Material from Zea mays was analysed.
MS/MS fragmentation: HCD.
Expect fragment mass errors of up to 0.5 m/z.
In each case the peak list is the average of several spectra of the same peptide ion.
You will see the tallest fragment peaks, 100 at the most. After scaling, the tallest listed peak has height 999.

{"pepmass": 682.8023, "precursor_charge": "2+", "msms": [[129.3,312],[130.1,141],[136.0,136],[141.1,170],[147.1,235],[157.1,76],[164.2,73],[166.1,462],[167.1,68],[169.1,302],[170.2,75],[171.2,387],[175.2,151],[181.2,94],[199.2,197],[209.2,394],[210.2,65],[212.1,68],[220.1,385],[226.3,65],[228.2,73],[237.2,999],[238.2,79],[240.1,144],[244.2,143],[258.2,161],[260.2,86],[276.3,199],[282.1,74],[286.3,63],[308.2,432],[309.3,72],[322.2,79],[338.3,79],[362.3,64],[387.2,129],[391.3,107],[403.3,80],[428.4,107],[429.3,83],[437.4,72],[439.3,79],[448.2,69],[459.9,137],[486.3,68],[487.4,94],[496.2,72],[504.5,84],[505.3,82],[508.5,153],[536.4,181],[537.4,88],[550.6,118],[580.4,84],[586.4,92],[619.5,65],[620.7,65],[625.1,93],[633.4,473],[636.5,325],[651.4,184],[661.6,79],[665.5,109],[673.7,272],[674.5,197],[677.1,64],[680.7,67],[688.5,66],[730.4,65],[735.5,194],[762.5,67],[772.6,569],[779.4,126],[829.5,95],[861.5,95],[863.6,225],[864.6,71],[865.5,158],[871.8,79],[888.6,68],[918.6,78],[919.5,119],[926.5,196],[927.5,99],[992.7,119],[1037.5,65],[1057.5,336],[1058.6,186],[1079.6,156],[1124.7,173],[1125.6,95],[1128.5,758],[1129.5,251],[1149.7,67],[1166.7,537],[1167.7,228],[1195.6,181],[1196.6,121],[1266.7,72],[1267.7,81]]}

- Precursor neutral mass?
  1363.590 Da [(m/z − 1.00728) × 2].

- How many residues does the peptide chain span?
  Residue count: 11.

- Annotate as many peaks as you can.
  b2 237.2, y9 1128.5, y10(2+) 633.4, b3 308.2, a2 209.2, y8 1057.5, p-H2O(2+) 673.7, y9 isotope 1129.5, y1 147.1, y2 276.3, y7 926.5, y8 isotope 1058.6, y5 651.4, y2-H2O 258.2, y3-H2O 387.2, y6 779.4, y7 isotope 927.5, b7 829.5, b5 586.4, b4 439.3

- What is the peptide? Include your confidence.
  * VHAMFQDMEEK 99%

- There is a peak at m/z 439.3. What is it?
  m/z 439.3 = b4; the first 4 residues (VHAM), charge 1+.

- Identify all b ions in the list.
  b2, b3, b4, b5 and b7.

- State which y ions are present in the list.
  y1, y2, y5, y6, y7, y8, y9 and y10.

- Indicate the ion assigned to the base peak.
  m/z 237.2 = b2; the first 2 residues (VH), charge 1+.